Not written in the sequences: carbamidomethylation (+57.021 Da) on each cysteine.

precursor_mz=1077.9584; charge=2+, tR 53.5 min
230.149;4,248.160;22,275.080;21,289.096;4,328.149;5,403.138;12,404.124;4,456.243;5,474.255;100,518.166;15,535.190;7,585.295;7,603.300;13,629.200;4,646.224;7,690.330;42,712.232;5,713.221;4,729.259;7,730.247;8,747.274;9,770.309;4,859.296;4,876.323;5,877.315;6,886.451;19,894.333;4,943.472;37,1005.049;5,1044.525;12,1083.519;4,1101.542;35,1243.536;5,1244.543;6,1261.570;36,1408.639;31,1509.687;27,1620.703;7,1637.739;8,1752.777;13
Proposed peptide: NCQDQTFCGTGPVSEPETK [confident, 99%]
Mods: only the fixed ones
Formula: C87H135N25O35S2
Theoretical neutral mass: 2153.8994 Da
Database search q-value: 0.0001
Source protein: Carboxypeptidase O (CPO, Q8IVL8)
Protein positions: 198-216
Organism: Homo sapiens
Neutral mass: 2153.902 Da
Assigned peaks: 474.26 [y4], 690.33 [y6], 943.47 [y9], 1261.57 [y12], 1101.54 [y11], 1408.64 [y13], 1509.69 [y14], 248.16 [y2], 275.08 [b2], 886.45 [y8], 518.17 [b4], 603.30 [y5], 1752.78 [y16], 403.14 [b3], 1044.53 [y10], 747.27 [b6], 1637.74 [y15], 730.25 [b6-NH3], 646.22 [b5], 729.26 [b6-H2O], 877.32 [b7-NH3], 1244.54 [y12-NH3], 328.15 [internal PET], 456.24 [y4-H2O], 876.32 [b7-H2O], 404.12 [internal CQD], 289.10 [internal CQ], 894.33 [b7], 629.20 [b5-NH3], 230.15 [y2-H2O]

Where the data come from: The protease used was trypsin.